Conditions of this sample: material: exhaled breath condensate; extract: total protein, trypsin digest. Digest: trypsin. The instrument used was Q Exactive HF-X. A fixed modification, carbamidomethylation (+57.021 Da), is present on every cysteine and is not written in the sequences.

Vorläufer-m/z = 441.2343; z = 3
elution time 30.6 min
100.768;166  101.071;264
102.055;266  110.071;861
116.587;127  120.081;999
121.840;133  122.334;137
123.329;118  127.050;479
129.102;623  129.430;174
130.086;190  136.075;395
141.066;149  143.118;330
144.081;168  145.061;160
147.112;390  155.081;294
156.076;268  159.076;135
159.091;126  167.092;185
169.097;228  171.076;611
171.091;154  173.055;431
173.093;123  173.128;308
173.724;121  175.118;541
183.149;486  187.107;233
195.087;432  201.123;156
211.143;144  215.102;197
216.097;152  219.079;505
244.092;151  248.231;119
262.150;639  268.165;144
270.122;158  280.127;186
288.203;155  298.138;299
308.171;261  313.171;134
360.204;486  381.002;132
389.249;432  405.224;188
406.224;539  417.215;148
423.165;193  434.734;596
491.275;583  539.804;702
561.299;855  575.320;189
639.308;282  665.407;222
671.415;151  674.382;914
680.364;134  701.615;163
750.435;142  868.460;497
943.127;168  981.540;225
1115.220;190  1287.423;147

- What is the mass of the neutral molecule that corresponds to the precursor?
  Evaluating 3 × (m/z − 1.00728) gives 1320.681 Da.

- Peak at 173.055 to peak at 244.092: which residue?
  For a gap of 71.037, the match is alanine (A), with residue mass 71.037.

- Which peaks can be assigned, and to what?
  175.12 → y1
288.20 → y2
389.25 → y3
561.30 → y5
674.38 → y6
406.22 → y7++
868.46 → y8
434.73 → y8++
981.54 → y9
491.28 → y9++
539.80 → y10++
360.20 → y10+++
575.32 → y11++
173.06 → b2
244.09 → b3
145.06 → a2
216.10 → a3
268.17 → int PIG
308.17 → int IGH
405.22 → int PIGH
110.07 → H immonium

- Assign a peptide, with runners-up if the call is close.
  1. GDAPIGHIGDTLR (99%)